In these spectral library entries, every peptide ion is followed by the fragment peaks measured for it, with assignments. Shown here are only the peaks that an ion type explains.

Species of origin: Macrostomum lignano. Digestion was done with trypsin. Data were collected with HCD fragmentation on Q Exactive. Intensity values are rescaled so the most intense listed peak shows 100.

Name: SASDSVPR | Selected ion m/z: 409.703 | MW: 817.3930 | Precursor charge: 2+
m/z,интенсивность,отнесение
131.082,100,a2
660.330,52,y6
159.076,52,b2
458.272,49,y4
175.119,33,y1
272.171,27,y2
255.145,19,y2-NH3
573.299,14,y5
187.108,11,int. SV
169.097,11,int. SV-H2O
197.128,9,int. VP
112.087,8,immonium R-NH3
203.066,8,int. SD
175.071,6,int. SD-CO
371.239,5,y3
290.098,5,int. SDS
642.319,5,y6-H2O
158.092,5,y1-NH3
272.088,4,int. SDS-H2O
169.134,4,int. VP-CO
321.664,4,y6-H2O^2+
157.108,4,y1-H2O
Estimated confidence: 99%

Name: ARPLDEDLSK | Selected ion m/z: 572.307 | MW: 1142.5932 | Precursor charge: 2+
m/z,интенсивность,отнесение
797.381,100,b7
129.103,69,y1-H2O
234.145,63,y2
147.113,61,y1
130.087,45,y1-NH3
211.119,33,b2-NH3
553.309,32,b5
910.464,21,b8
228.146,17,b2
916.459,13,y8
882.465,12,a8
347.228,10,y3
216.135,8,y2-H2O
682.350,6,b6
570.243,6,int. PLDED
969.501,5,a9
979.477,5,b9-H2O
997.489,5,b9
591.299,5,y5
Estimated confidence: 99%